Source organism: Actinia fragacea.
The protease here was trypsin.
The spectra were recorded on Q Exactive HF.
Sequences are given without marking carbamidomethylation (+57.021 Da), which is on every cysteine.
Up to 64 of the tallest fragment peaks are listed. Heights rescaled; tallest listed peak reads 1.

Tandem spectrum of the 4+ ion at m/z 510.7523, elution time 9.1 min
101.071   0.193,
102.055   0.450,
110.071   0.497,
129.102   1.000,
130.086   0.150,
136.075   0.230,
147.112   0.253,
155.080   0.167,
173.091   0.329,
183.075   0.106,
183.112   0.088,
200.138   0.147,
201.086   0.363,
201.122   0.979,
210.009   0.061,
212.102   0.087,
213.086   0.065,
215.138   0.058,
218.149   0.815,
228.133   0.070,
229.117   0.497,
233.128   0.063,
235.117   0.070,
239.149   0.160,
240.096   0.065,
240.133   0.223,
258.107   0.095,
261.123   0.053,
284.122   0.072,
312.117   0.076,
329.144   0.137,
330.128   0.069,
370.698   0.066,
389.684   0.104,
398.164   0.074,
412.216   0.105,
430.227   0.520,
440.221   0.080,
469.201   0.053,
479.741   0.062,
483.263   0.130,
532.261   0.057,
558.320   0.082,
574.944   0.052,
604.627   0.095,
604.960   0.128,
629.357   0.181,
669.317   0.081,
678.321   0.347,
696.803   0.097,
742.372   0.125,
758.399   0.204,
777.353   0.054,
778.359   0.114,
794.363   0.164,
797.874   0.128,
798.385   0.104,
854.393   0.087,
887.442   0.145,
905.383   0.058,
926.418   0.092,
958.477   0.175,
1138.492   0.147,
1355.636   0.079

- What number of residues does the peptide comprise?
  Number of residues: 19.

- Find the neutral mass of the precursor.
  2038.980 Da; that is (m/z − 1.00728) times 4.

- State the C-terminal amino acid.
  Lysine (K).

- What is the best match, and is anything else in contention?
  VEAEQKPNGEAEEAKPDAK, confident

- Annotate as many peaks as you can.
  y1 147.112 | y2 218.149 | y4 430.227 | y5 558.320 | y6 629.357 | y7 758.399 | y8 887.442 | y9 958.477 | y9++ 479.741 | y13 1355.636 | y13++ 678.321 | y14++ 742.372 | y17+++ 604.627 | b2 229.117 | y1-H2O 129.102 | y1-NH3 130.086 | y2-H2O 200.138 | y4-H2O 412.216 | y7-H2O++ 370.698 | y13-H2O++ 669.317 | a2 201.122 | int. EA-CO 173.091 | int. EA-H2O 183.075 | int. EA 201.086 | int. PN 212.102 | int. PD 213.086 | int. EQ-H2O 240.096 | int. EQ 258.107 | int. PDA 284.122 | int. EAE-H2O 312.117 | int. AEQ 329.144 | int. EAE 330.128 | int. PNGE 398.164 | int. PNGEA 469.201 | immonium Q 101.071 | immonium E 102.055 | y17+++ isotope 604.960

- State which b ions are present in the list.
  b2.

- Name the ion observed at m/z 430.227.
  m/z: 430.227 | Ion: y4 | Description: the last 4 residues (PDAK), charge 1+